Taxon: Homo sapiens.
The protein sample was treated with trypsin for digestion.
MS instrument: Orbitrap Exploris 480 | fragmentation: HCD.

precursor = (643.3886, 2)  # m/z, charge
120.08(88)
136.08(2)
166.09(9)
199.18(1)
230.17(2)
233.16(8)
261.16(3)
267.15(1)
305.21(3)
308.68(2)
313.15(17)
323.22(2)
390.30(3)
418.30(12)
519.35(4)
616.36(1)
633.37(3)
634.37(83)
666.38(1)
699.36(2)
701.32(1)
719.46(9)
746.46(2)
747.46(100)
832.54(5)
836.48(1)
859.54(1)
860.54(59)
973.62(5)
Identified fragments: 166.09 [y1 +F]; 313.15 [y2 +F]; 418.30 [b1 +[TMTpro]-I]; 519.35 [b2 +T]; 634.37 [b3 +D]; 747.46 [b4 +I]; 860.54 [b5 +I]; 973.62 [b6 +I]; 616.36 [b3-H2O]; 390.30 [a1]; 719.46 [a4]; 832.54 [a5]; 233.16 [int. IF-CO]; 261.16 [int. IF]; 120.08 [Imm-F]; 305.21 [cleaved tag]
Plausible peptides:
  [TMTpro]-ITDIIIFF | 99%
Molecular formula: C58[13C]7H101N9[15N]2O15
Precursor error: -2.2 ppm
Intensity explained: 95%
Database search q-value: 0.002
From protein: Myosin-10 (MYH10, P35580)